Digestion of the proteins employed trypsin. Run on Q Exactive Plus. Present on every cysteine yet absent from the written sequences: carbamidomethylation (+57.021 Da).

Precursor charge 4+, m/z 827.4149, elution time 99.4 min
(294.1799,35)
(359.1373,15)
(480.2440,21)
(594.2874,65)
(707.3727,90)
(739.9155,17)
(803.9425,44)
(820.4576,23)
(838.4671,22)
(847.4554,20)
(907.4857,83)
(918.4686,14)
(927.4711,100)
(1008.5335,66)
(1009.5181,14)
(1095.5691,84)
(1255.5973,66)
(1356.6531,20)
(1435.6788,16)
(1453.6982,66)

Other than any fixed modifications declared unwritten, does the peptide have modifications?
No, none.

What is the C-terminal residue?
K (lysine).

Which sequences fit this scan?
KGHVLFRPTVSQQQSCPTCSTSLLNGEFK (0.99)

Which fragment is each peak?
b16++ = 927.4711, y6+ = 707.3727, y10+ = 1095.5691, y8+ = 907.4857, y9+ = 1008.5335, y11+ = 1255.5973, y13+ = 1453.6982, y5+ = 594.2874, b14++ = 803.9425, y2+ = 294.1799, y7+ = 820.4576, y4+ = 480.2440, b15++ = 847.4554, y12+ = 1356.6531, b13++ = 739.9155, y13-H2O+ = 1435.6788, CPT internal = 359.1373, b16-H2O++ = 918.4686

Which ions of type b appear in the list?
b13, b14, b15 and b16.